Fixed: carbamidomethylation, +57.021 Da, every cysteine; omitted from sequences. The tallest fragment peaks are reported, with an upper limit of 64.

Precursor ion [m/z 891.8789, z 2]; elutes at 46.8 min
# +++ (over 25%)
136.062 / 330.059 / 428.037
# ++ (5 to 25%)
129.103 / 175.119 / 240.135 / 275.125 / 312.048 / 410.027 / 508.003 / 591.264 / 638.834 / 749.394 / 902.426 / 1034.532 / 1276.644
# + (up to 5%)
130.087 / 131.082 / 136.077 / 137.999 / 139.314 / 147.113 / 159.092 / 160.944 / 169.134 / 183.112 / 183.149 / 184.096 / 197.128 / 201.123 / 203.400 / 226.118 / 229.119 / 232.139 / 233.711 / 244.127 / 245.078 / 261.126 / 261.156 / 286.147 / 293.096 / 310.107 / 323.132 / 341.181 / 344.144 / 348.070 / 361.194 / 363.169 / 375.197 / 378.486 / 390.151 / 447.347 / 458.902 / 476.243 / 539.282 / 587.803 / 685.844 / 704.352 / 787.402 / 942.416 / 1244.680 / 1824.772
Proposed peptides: {"ASVEDWEDM[Oxidation]IDTNNK": "highly likely, 90%"}
Modified residues: oxidation on M9
Elemental formula: C73H111N19O31S
Calculated monoisotopic mass: 1781.7414 Da
Error: +1.0 ppm
Backbone bonds with an ion: 6 of 14
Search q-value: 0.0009
Precursor neutral mass: 1781.743 Da
Interpreted peaks:
mz,ion
147.11,y1
261.16,y2
375.20,y3
476.24,y4
591.26,y5
704.35,y6
129.10,y1-H2O
130.09,y1-NH3
244.13,y2-NH3
240.14,b3-H2O
131.08,a2
159.09,immonium W

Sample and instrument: Runs appear to be phosphoproteomic analyses (HAMMOC phosphopeptide enrichment) of Klebsiella pneumoniae and a magA-related sample. The protein sample was treated with trypsin for digestion.